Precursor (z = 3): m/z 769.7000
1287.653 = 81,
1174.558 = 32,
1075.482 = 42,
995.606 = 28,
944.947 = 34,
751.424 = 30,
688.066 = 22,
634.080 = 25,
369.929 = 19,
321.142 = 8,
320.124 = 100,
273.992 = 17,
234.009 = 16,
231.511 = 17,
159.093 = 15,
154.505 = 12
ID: DGFVMGEGAGVLVMESLEHAMK
P(correct): 60%
Close rivals: none close
Measured neutral mass: 2306.078 Da
Labelled peaks:
320.124: b3
944.947: y18++
1075.482: y9
1174.558: y10
1287.653: y11

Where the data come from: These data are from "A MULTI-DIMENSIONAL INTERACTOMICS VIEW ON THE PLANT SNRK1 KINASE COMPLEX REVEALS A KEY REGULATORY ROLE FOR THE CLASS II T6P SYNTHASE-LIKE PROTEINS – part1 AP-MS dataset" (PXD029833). The specimen is from Arabidopsis thaliana. Proteins were digested with trypsin.